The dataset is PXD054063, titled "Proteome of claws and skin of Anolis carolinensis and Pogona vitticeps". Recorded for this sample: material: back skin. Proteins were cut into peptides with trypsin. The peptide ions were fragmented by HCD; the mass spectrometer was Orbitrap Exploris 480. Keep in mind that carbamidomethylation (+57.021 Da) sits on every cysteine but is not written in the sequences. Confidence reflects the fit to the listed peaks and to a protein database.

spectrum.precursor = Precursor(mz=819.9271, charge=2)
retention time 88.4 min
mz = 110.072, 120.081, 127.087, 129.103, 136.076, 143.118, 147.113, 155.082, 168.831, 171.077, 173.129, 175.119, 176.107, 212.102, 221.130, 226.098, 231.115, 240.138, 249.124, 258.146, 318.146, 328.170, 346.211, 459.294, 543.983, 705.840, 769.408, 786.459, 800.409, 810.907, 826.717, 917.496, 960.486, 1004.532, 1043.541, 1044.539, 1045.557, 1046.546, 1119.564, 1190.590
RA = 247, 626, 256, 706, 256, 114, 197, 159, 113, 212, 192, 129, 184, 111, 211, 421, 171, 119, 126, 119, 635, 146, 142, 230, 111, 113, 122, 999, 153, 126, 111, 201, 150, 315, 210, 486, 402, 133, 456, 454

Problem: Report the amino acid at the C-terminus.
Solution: Residue: lysine (K).

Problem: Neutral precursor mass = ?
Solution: Take the m/z, subtract 1.00728, multiply what remains by 2, and you get 1637.840 Da.

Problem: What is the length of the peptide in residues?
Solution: 15 residues in total.

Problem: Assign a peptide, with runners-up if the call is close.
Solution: FTSLADSMPMVLAQK
Estimated probability: 90%

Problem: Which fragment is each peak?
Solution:
y7: 786.459
y1-18: 129.103
b3-18: 318.146
imm(F): 120.081
y10: 1119.564
y11: 1190.590
y9: 1004.532
y4: 459.294
a2: 221.130
y8: 917.496
y1: 147.113
b2-18: 231.115
int. PMV: 328.170
y3: 346.211
precursor-18^2: 810.907
b2: 249.124
y2-17: 258.146

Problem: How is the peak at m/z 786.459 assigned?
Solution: Ion: y7. m/z: 786.459. Corresponds to the last 7 residues (PMVLAQK), charge 1+.

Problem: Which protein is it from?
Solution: Nebulin isoform X1 (NEB, A0ABM5F1Q5, Pogona vitticeps), residues 1477 to 1491.